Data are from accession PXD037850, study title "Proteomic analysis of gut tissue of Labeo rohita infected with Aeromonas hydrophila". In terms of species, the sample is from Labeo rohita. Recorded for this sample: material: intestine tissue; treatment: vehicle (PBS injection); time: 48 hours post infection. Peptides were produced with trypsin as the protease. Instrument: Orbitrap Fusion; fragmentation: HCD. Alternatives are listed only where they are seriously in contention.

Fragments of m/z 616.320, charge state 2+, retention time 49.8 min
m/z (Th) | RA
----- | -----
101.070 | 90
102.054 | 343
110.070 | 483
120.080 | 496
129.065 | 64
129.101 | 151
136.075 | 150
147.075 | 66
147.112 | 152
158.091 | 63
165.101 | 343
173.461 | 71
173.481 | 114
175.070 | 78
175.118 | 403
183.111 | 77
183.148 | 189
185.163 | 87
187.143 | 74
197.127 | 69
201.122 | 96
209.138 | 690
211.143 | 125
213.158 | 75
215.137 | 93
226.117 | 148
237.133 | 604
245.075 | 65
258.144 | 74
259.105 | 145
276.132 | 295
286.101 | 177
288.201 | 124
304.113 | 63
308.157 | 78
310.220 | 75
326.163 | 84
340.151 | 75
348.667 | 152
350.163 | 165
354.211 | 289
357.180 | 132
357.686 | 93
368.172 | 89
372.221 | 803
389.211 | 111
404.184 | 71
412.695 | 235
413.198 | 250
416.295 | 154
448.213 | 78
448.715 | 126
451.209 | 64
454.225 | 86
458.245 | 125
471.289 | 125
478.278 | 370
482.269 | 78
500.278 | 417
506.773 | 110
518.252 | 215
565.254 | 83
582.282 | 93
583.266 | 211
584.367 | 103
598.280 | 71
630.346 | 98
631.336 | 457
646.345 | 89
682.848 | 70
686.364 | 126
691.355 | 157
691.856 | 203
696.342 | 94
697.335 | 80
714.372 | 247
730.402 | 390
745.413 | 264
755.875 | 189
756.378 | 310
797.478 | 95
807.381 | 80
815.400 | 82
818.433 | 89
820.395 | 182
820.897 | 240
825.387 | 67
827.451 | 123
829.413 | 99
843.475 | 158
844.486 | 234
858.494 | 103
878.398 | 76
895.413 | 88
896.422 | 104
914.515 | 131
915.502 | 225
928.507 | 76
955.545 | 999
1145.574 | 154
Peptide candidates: {"SSEMNVLVPQK": "90%"}
Monoisotopic mass: 1230.6278 Da | Explained intensity: 15% | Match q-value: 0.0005 | Taxon: Labeo rohita | Residues whose order the peaks leave open: N5-V6, P9-Q10
Assigned peaks:
immonium Q: 101.070
immonium E: 102.054
y1-H2O: 129.101
a2: 147.075
y1: 147.112
b2: 175.070
y2-NH3: 258.144
b3-H2O: 286.101
b3: 304.113
y3-H2O: 354.211
y3: 372.221
y4: 471.289
y5: 584.367
y7: 797.478
y8: 928.507